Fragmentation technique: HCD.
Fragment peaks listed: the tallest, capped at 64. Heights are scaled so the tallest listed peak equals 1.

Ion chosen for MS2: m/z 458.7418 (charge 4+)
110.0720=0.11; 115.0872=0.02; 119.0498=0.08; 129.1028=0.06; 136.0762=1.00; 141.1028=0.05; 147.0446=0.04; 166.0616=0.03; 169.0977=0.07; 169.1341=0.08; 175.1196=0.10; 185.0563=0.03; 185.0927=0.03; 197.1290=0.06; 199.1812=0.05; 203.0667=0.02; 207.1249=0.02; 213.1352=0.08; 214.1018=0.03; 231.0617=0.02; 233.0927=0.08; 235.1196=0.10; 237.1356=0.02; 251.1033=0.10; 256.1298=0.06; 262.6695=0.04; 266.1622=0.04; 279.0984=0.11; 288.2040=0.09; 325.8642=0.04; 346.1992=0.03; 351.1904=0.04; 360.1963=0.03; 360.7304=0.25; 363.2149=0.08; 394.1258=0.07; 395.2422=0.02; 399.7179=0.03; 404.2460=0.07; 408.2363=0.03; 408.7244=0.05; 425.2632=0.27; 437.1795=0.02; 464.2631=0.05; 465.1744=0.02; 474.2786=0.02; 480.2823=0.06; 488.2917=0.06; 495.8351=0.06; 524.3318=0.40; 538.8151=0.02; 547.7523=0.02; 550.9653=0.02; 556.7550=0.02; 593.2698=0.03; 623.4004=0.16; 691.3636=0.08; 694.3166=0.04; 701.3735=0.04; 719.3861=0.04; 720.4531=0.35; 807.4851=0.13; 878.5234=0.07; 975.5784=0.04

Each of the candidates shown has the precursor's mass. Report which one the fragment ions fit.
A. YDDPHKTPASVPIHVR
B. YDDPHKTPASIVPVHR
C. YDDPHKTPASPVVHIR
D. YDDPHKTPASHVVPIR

Answer: C, YDDPHKTPASPVVHIR. The b and y ions that match come to 16 for A, 14 for B, 20 for C and 15 for D.

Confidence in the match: very strong, 99%
Peak annotations:
Imm-Y: 136.08
y4: 524.33
y6: 720.45
y3: 425.26
y6(2+): 360.73
y5: 623.40
y7: 807.49
Imm-H: 110.07
b2: 279.10
internal PH: 235.12
a2: 251.10
y1: 175.12
y2: 288.20
y3(2+): 213.14
internal PV-28: 169.13
internal PHK: 363.21
internal PA: 169.10
b3: 394.13
y8: 878.52
y7(2+): 404.25
internal PAS: 256.13
y9(2+): 488.29
y13(3+): 480.28
internal PV: 197.13
internal PA-28: 141.10
internal PHKT: 464.26
y9: 975.58
y4(2+): 262.67
internal HK: 266.16
y9(3+): 325.86
internal SP: 185.09
y3-17: 408.24
y7-18(2+): 395.24
internal PH-28: 207.12
internal VH: 237.14
internal DDPH: 465.17
b10-18(2+): 547.75
y10(2+): 538.82
internal DD-28: 203.07
b10(2+): 556.76
internal DD: 231.06